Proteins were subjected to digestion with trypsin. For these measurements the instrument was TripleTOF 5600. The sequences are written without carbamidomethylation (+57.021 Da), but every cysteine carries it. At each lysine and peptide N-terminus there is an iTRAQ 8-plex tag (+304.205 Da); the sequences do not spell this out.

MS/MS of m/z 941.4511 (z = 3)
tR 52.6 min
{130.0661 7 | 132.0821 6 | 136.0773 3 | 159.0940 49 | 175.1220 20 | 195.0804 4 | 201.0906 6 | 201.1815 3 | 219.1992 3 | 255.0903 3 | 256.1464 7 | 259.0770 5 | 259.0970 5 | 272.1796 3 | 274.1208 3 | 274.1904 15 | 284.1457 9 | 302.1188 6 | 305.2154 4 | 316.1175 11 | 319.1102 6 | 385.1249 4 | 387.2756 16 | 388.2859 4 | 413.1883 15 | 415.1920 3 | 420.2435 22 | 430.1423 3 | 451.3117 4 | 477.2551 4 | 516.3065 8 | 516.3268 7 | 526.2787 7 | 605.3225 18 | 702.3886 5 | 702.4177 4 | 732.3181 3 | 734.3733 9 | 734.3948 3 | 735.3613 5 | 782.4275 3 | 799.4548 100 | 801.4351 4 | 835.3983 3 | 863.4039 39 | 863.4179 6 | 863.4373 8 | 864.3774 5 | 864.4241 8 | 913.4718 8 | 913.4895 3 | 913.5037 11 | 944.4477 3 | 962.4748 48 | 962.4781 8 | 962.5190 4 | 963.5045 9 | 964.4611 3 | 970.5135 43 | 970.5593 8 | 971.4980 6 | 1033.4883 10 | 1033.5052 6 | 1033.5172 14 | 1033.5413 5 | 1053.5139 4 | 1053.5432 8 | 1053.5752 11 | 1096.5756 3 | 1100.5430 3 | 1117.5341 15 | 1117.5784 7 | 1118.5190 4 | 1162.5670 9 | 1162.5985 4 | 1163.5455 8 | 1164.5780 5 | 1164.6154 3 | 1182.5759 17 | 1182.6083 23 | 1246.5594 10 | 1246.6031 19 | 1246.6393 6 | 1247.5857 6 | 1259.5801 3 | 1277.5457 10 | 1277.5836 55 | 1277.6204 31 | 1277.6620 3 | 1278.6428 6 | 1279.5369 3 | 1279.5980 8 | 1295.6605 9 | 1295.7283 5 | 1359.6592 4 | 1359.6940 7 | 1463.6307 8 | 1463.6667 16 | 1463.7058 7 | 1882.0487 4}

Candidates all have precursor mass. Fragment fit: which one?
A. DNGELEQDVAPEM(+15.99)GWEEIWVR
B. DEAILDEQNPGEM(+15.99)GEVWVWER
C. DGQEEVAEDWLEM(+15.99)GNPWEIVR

C, which is DGQEEVAEDWLEM(+15.99)GNPWEIVR.

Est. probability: 0.99
Assigned peaks: 799.4548 y6; 1277.5836 b9; 159.0940 Imm-W; 962.4748 b6; 970.5135 y8; 863.4039 b5; 420.2435 b1; 175.1220 y1; 1246.6031 y10; 605.3225 b3; 1463.6667 b10; 387.2756 y3; 1117.5341 y9; 274.1904 y2; 316.1175 AED internal; 734.3733 b4; 1162.5670 b8; 516.3065 y4; 1033.5052 b7; 319.1102 M(+15.99)GN internal; 702.3886 y5; 1359.6592 y11; 477.2551 b2; 305.2154 whole tag; 782.4275 y6-17; 913.4895 y7; 1259.5801 b9-18; 944.4477 b6-18